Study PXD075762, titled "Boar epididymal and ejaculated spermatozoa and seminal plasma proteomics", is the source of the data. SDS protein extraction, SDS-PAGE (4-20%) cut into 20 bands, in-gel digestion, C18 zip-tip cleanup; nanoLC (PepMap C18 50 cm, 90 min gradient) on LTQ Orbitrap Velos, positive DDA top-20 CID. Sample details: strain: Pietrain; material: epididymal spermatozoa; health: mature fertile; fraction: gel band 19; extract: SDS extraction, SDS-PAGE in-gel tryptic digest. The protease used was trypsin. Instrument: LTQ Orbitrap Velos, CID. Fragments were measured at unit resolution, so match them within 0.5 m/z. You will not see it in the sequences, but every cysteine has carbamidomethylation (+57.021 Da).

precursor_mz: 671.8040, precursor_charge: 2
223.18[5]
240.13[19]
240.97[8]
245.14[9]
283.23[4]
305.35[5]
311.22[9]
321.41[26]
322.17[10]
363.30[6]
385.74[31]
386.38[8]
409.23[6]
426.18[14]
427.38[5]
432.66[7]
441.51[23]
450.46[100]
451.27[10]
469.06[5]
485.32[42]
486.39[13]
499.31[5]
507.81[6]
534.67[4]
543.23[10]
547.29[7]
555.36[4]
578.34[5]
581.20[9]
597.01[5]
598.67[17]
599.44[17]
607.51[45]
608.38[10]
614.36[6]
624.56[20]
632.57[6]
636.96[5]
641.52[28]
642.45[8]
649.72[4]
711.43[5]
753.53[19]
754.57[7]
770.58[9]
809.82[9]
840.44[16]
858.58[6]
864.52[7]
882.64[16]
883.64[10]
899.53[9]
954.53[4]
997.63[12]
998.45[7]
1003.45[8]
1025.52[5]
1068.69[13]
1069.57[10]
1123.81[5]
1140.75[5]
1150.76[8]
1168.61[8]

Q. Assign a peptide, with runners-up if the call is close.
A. EQADEERYFR - almost certain, 99%

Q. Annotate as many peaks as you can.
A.
- b2-H2O, 240.13
- y2-NH3, 305.35
- b3-H2O, 311.22
- y5^2+, 385.74
- b4-H2O, 426.18
- y6-H2O^2+, 441.51
- y6^2+, 450.46
- y3, 485.32
- y3 13C, 486.39
- y7^2+, 507.81
- y8^2+, 543.23
- b5-H2O, 555.36
- y9^2+, 607.51
- y4, 641.52
- y4 13C, 642.45
- y5-NH3, 753.53
- y5-NH3 13C, 754.57
- y5, 770.58
- b7-H2O, 840.44
- b7, 858.58
- y6, 899.53
- b8-H2O, 1003.45
- b9, 1168.61

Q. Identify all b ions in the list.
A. b7 and b9.

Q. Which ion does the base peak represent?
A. Assignment for m/z 450.46: y6^2+, i.e. the last 6 residues (EERYFR), charge 2+.